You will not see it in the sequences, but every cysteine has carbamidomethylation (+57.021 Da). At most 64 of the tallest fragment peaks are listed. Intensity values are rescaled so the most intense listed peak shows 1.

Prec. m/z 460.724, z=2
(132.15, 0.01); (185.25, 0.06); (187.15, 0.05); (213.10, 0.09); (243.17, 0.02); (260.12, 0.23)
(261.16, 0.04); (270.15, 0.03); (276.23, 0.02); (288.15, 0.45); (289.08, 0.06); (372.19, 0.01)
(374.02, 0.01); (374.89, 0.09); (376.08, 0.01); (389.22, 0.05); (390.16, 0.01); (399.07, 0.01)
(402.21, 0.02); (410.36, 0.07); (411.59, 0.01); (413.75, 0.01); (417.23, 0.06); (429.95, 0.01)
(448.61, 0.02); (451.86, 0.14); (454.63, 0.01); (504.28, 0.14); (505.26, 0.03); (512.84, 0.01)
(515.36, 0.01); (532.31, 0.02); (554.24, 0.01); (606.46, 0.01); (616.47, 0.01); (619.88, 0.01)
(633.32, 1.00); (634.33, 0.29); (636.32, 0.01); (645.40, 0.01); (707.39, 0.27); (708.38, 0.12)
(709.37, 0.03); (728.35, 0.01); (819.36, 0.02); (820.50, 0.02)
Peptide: TWEDLTR (prob. 99%)
Share of listed intensity explained: 67%
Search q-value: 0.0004
Taxon: Chlamydomonas reinhardtii
Neutral mass: 919.433 Da
Order taken from the database: D4-L5, T6-R7
Ion assignments: y2 at 276.23, y4 at 504.28, y5 at 633.32, y6^2 at 410.36, b2 at 288.15, b3 at 417.23, b2-H2O at 270.15, a2 at 260.12, precursor-H2O^2 at 451.86, y4 iso1 at 505.26, y5 iso1 at 634.33

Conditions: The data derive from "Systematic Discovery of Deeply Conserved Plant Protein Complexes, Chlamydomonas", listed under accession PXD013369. Organism(s): Chlamydomonas reinhardtii. Digestion was done with trypsin. Expect fragment mass errors of up to 0.5 m/z.